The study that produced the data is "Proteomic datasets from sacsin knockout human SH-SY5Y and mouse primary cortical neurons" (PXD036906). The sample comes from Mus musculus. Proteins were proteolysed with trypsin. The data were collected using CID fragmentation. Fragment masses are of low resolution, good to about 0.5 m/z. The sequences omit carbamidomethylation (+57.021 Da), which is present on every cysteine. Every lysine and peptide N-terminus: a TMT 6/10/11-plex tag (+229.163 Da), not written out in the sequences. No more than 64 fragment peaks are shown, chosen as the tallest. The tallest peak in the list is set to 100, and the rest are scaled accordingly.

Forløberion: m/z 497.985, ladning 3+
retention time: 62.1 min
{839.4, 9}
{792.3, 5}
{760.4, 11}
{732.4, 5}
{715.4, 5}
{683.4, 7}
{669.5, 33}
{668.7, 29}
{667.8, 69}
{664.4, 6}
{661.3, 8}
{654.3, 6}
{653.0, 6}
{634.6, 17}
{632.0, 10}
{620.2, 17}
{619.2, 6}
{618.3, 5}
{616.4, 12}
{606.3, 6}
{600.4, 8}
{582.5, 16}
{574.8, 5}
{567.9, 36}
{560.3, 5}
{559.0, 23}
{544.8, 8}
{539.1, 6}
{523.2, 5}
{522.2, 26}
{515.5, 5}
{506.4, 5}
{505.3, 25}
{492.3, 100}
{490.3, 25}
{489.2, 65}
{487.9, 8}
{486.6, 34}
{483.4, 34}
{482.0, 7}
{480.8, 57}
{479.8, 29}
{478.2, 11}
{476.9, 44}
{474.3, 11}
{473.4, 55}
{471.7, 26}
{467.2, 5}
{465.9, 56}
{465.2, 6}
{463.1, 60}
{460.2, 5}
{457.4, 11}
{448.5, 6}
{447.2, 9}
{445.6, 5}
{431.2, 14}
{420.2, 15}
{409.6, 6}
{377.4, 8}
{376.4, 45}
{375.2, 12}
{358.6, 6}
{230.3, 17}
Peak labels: 376.4 is y1 | 732.4 is y4 | 582.5 is y8++ | 457.4 is b2 | 661.3 is b4 | 760.4 is b5 | 480.8 is b7++ | 559.0 is b8++ | 616.4 is y3-NH3 | 492.3 is parent-H2O+++ | 377.4 is y1 13C
Peptide candidates:
1. VQFGVVTRK (0.95)
PTMs: only the fixed ones
Formula: C63[13C]8H120N16[15N]2O16
Calculated mass: 1490.9339 Da
Backbone bonds with an ion: 6 of 8
Source protein: Hepatocyte growth factor-regulated tyrosine kinase substrate (Hgs, Q99LI8)
Residues: 171-179
Species: Mus musculus
Measured neutral mass: 1490.933 Da